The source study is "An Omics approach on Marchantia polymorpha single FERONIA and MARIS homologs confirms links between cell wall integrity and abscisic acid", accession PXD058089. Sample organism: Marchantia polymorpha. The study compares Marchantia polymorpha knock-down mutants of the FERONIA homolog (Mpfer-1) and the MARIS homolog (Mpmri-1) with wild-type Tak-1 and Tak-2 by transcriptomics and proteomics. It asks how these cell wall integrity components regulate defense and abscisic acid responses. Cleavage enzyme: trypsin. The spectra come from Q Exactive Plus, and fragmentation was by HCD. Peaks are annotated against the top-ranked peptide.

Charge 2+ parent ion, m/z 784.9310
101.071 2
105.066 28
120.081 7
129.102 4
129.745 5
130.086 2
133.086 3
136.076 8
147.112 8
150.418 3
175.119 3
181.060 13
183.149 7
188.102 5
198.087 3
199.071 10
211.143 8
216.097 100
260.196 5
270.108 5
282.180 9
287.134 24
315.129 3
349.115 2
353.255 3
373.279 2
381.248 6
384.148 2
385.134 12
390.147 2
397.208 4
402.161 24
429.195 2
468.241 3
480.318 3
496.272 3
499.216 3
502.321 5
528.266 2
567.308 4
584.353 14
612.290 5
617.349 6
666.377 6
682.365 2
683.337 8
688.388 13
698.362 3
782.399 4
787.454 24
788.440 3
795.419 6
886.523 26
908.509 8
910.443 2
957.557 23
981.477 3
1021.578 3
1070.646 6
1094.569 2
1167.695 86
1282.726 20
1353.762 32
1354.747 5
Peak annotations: y1 +K (147.112), y2 +L (260.196), y3 +I (373.279), y4 +E (502.321), y5 +D (617.349), y6 +A (688.388), y7 +V (787.454), y8 +V (886.523), y9 +A (957.557), y10 +L (1070.646), y11 +P (1167.695), y11^2 (584.353), y12 +D (1282.726), y13 +A (1353.762), b2 +SQ (216.097), b3 +A (287.134), b4 +D (402.161), b5 +P (499.216), b6 +L (612.290), b7 +A (683.337), b8 +V (782.399), y1-18 (129.102), y1-17 (130.086), b2-18 (198.087), b2-17 (199.071), b3-17 (270.108), b4-18 (384.148), b4-17 (385.134), a2 (188.102), int PL-28 (183.149), int PL (211.143), int PLA (282.180), int QAD (315.129), int PLAV (381.248), int ADPL (397.208), int ADEI (429.195), int PLAVV (480.318), Imm-Q (101.071)
What it could be:
1. SQADPLAVVADEILK 0.99
Modifications: none | Monoisotopic mass: 1567.8457 Da | Share of listed intensity explained: 80% | Protein match: AAA+ ATPase domain-containing protein (AXG93_4601s1370, A0A176VZ70) | Location: 223-237 | Neutral mass: 1567.847 Da | Order not shown by the fragments: S1-Q2